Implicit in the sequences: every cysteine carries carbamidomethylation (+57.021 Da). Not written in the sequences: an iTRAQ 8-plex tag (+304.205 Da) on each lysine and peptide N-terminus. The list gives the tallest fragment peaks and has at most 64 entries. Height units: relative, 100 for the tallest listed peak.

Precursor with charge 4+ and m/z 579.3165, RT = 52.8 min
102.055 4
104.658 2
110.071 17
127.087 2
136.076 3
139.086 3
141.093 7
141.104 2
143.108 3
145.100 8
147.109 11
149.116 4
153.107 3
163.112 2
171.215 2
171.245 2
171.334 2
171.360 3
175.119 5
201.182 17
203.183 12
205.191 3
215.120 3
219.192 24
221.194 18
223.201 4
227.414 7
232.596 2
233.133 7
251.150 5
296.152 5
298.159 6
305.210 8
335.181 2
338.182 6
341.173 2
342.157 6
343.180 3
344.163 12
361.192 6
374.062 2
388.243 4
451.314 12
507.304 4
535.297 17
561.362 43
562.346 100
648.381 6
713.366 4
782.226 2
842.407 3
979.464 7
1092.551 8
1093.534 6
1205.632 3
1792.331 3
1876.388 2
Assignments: {"y1+": 175.119, "y2+": 338.182, "y5+": 713.366, "y6+": 842.407, "y7+": 979.464, "y8+": 1092.551, "y9+": 1205.632, "b2+": 535.297, "b3+": 648.381, "a2+": 507.304, "E immonium": 102.055, "H immonium": 110.071, "Y immonium": 136.076}
Peptide candidates:
* TELVGPAHLIHEFVEYR (prob. 99%)
Modified residues: only the fixed ones | Chemical formula: C100[13C]7H164N27[15N]O29 | Theoretical neutral mass: 2313.2424 Da | Error: -2.4 ppm | Matched intensity: 19% | Neutral mass: 2313.237 Da | Stretches of unproven order: T1-E2, V4-H8, F13-E15

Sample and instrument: organism=Capra hircus. The proteins were cleaved with trypsin. Run on Q Exactive HF.